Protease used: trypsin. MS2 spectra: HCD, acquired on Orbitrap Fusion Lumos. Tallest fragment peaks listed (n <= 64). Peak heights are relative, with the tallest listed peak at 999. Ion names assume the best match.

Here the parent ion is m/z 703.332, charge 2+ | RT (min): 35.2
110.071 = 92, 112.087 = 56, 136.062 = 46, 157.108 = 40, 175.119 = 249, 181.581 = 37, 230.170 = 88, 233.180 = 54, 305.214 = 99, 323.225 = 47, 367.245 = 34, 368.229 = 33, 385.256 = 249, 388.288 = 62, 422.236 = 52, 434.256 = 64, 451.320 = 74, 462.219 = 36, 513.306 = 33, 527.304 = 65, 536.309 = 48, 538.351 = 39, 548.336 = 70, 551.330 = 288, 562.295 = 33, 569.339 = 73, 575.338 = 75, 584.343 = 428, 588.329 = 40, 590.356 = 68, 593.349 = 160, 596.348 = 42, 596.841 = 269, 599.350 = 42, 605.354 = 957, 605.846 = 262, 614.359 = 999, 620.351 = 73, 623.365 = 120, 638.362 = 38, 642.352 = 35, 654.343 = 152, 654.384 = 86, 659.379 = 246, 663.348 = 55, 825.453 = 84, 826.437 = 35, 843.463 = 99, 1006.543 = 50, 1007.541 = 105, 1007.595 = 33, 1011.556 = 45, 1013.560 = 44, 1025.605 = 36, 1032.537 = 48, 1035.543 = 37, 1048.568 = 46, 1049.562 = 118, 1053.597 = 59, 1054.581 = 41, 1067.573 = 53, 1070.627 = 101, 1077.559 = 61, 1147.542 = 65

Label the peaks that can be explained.
y(5)-H3PO4: 551.330
y(1): 175.119
y(3): 385.256
b(3)-H3PO4: 659.379
prec-H3PO4^2+: 654.343
intact tag: 305.214
b(2): 590.356
b(1): 434.256
imm. R-NH3: 112.087
y(1)-H2O: 157.108
b(5)-H3PO4^2+: 462.219
y(3)-H2O: 367.245
y(3)-NH3: 368.229

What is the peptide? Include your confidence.
[TMTpro]-ERS[Phospho]PS[Phospho]PLR
Certainty: almost certain
Could also be: none close

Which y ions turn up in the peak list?
y1 and y3.

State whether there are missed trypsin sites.
Missed cleavage count: 1; located after R2.